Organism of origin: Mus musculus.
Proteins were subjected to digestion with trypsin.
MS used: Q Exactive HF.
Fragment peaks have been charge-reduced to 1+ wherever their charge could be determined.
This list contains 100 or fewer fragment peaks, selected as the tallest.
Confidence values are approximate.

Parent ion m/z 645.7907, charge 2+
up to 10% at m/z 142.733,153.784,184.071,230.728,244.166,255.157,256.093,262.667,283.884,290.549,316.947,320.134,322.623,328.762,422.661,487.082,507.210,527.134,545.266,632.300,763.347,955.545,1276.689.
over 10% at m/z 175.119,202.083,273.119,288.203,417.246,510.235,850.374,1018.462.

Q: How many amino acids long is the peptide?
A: A total of 13 residues.

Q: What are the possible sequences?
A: NSAPASMSPDGTR
ID confidence: very high, 99%

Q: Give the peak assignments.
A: 175.12 = y1; 184.07 = b2-H2O; 202.08 = b2; 256.09 = b3-NH3; 273.12 = b3; 510.24 = b6-H2O; 545.27 = y5; 632.30 = y6; 763.35 = y7; 850.37 = y8; 1018.46 = y10